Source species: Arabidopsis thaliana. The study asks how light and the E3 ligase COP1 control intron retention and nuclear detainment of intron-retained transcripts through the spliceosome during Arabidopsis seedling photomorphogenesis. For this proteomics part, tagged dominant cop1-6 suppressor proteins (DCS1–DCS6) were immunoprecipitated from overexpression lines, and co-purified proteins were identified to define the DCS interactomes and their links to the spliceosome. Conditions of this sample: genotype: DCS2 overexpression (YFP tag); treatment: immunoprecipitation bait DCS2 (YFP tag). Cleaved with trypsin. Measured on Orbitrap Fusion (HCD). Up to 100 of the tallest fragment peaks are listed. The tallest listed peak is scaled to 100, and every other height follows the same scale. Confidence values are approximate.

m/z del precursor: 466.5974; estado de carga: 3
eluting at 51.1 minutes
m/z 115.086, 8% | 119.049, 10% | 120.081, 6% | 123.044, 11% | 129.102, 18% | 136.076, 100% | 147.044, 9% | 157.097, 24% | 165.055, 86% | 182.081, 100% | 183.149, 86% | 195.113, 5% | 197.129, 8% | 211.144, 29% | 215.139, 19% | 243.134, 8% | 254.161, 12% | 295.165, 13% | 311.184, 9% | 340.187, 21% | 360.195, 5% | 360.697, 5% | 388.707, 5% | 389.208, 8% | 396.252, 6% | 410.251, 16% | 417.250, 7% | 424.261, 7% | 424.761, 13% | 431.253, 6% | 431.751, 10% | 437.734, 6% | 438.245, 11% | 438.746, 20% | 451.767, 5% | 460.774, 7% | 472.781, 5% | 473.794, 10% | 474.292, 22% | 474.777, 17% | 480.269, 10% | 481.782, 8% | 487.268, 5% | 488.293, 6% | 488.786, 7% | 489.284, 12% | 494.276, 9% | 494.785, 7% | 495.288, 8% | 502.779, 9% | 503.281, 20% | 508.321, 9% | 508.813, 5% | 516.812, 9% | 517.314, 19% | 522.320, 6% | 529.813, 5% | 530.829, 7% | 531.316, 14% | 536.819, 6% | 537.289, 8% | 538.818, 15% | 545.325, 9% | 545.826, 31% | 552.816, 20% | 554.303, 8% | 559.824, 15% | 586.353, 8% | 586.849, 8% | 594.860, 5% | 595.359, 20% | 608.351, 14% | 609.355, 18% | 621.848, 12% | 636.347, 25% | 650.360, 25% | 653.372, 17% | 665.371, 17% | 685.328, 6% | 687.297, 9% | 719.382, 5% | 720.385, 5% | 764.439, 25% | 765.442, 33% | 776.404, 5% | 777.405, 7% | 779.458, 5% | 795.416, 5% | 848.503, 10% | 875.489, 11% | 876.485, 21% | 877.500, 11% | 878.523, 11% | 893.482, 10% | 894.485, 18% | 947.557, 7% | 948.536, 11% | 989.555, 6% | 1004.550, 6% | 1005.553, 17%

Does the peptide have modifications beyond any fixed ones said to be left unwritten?
None to report.

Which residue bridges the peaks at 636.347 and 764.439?
Taking the difference yields 128.092, in agreement with lysine (K), residue mass 128.095.

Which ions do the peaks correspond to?
182.081 y1 +Y | 295.165 y2 +I | 537.289 y4 +IE | 157.097 b2 +VG | 410.251 b4 +PR | 636.347 b6 +PE | 764.439 b7 +K | 431.253 b8++ +P | 437.734 y7-NH3++ | 129.102 a2 | 608.351 a6 | 311.184 internal-GPR | 340.187 internal-PIE | 136.076 imm. Y

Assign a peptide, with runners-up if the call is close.
  VGPRPEKPIEIY	very strong, 99%

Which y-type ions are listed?
y1, y2 and y4.

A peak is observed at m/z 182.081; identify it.
The ion y1 accounts for m/z 182.081: the last residue (Y), charge 1+.